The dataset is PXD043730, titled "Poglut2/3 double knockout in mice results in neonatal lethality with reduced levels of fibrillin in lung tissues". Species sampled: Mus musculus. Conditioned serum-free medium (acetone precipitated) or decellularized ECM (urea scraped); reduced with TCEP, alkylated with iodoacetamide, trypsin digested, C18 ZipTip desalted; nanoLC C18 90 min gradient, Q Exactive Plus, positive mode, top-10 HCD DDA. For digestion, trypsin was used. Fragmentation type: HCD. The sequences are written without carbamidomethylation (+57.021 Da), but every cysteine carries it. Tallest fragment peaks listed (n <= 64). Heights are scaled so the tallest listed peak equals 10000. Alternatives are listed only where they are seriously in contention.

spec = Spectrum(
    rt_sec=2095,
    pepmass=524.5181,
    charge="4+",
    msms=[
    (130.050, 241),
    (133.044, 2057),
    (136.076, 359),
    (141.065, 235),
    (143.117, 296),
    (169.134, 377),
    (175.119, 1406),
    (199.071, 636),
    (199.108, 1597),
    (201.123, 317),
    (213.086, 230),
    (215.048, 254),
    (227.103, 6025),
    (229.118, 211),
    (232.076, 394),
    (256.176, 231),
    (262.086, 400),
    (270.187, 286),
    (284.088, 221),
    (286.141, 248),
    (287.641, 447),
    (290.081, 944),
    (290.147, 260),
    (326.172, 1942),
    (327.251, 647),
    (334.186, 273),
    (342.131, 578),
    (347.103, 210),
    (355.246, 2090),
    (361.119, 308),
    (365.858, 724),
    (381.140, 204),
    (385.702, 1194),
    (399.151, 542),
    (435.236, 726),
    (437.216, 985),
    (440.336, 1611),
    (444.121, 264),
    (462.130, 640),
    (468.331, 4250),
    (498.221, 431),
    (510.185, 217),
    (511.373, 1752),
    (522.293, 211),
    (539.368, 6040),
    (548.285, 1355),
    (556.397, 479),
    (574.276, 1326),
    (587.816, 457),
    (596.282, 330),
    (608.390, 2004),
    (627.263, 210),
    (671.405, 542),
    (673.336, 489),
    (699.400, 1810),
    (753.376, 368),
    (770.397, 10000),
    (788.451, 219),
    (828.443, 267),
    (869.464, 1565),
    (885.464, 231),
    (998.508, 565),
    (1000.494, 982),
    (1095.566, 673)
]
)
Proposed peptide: RVVIACEGDPEVPVHFDR (prob. 99%)
Modifications: only the fixed ones | Calculated mass: 2094.0317 Da | Intensity explained: 88% | Backbone bonds with an ion: 15 of 17 | Taxon: Mus musculus | Precursor neutral mass: 2094.043 Da | Order taken from the database: R1-V2, P13-V14
Assigned peaks: 133.044: imm C(cam), 175.119: y1, 199.108: int(PE-CO), 201.123: int(EV-CO), 213.086: int(DP), 227.103: int(PE), 229.118: int(EV), 232.076: int(AC), 256.176: b2, 262.086: int(CE-CO), 270.187: b5 2+, 287.641: y4 2+, 290.081: int(CE), 290.147: y2, 326.172: int(PEV), 327.251: a3, 334.186: int(PVH), 342.131: int(DPE), 347.103: int(CEG), 355.246: b3, 361.119: int(ACE), 365.858: y9 3+, 385.702: y6 2+, 399.151: int(EGDP), 435.236: y7 2+, 437.216: y3, 440.336: a4, 462.130: int(CEGD), 468.331: b4, 511.373: a5, 522.293: int(PEVPV), 539.368: b5, 548.285: y9 2+, 574.276: y4, 596.282: int(PVHFD), 671.405: a6, 699.400: b6, 753.376: y6-NH3, 770.397: y6, 828.443: b7, 869.464: y7, 885.464: b8, 998.508: y8, 1000.494: b9, 1095.566: y9